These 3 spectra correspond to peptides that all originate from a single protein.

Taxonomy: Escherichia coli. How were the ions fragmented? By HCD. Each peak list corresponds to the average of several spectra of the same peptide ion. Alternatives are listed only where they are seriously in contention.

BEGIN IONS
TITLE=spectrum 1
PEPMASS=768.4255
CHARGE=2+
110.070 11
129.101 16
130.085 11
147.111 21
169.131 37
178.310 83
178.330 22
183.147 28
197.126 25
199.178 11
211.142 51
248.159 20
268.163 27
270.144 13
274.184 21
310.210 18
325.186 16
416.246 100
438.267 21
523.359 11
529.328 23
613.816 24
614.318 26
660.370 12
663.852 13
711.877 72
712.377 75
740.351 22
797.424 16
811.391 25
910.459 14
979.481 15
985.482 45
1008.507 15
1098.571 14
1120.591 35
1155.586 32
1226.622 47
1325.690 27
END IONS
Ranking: {"IPVAGLGMHMLPATK": "confident"}
Fragment matches: 147.111 -> y(1), 248.159 -> y(2), 416.246 -> y(4), 529.328 -> y(5), 660.370 -> y(6), 797.424 -> y(7), 985.482 -> y(9), 1098.571 -> y(10), 1155.586 -> y(11), 1226.622 -> y(12), 613.816 -> y(12)++, 1325.690 -> y(13), 711.877 -> y(14)++, 211.142 -> b(2), 310.210 -> b(3), 438.267 -> b(5), 1120.591 -> b(11), 129.101 -> y(1)-H2O, 130.085 -> y(1)-NH3, 910.459 -> y(8)-H2O, 183.147 -> a(2), 169.131 -> int PV-CO, 197.126 -> int PV, 268.163 -> int PVA, 270.144 -> int PAT, 325.186 -> int PVAG, 110.070 -> H immonium, 614.318 -> y(12)++ iso1, 712.377 -> y(14)++ iso1

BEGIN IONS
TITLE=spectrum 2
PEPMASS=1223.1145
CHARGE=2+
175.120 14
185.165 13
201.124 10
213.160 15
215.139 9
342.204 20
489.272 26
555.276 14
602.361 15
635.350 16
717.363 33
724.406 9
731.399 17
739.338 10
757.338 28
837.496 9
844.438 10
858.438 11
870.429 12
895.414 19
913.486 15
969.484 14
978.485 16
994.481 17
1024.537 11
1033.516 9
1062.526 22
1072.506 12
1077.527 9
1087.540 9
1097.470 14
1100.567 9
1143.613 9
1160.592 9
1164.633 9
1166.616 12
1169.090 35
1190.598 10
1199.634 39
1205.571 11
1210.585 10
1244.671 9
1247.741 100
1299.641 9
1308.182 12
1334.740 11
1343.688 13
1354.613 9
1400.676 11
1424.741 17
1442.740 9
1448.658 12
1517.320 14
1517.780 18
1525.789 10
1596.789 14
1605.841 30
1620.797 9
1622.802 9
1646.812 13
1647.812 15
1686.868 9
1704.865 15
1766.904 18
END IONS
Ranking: {"IVEFIEKPDQPQTLDSDIMAVG": "confident"}
Fragment matches: 213.160 -> b(2), 342.204 -> b(3), 489.272 -> b(4), 602.361 -> b(5), 731.399 -> b(6), 1199.634 -> b(10), 1424.741 -> b(12), 1525.789 -> b(13), 978.485 -> b(17)++, 969.484 -> b(17)-H2O++, 185.165 -> a(2), 555.276 -> int PQTLD

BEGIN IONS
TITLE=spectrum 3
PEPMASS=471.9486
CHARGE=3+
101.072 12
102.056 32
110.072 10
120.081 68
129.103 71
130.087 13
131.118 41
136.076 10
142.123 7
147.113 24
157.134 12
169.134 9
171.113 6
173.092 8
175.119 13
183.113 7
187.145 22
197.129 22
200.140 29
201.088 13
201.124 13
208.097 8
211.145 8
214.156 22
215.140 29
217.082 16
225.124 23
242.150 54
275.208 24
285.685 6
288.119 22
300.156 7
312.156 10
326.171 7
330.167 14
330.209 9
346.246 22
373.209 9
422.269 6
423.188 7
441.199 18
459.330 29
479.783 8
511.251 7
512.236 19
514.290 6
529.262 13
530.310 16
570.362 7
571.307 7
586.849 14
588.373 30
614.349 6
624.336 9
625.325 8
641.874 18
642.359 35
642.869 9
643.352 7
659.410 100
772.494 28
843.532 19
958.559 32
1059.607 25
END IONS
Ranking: {"IQLTDAIAELAKK": "confident"}
Fragment matches: 147.113 -> y(1), 275.208 -> y(2), 346.246 -> y(3), 459.330 -> y(4), 588.373 -> y(5), 659.410 -> y(6), 330.209 -> y(6)++, 772.494 -> y(7), 843.532 -> y(8), 422.269 -> y(8)++, 958.559 -> y(9), 479.783 -> y(9)++, 1059.607 -> y(10), 530.310 -> y(10)++, 586.849 -> y(11)++, 242.150 -> b(2), 571.307 -> b(5), 129.103 -> y(1)-H2O, 130.087 -> y(1)-NH3, 570.362 -> y(5)-H2O, 285.685 -> y(5)-H2O++, 641.874 -> y(12)-H2O++, 225.124 -> b(2)-NH3, 624.336 -> b(6)-H2O, 625.325 -> b(6)-NH3, 214.156 -> a(2), 173.092 -> int AE-CO, 187.145 -> int LT-CO, 197.129 -> int LT-H2O, 200.140 -> int AK, 201.088 -> int AE, 215.140 -> int LT, 217.082 -> int TD, 288.119 -> int TDA, 300.156 -> int DAI, 312.156 -> int LTD-H2O, 330.167 -> int LTD, 101.072 -> Q immonium, 102.056 -> E immonium

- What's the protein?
  UTP--glucose-1-phosphate uridylyltransferase (galF, P0AAB6).

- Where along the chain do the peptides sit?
  IPVAGLGMHMLPATK (8-22), IVEFIEKPDQPQTLDSDIMAVG (192-213), IQLTDAIAELAKK (236-248).

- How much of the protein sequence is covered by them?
  That is 50 of 297 residues, so 17%.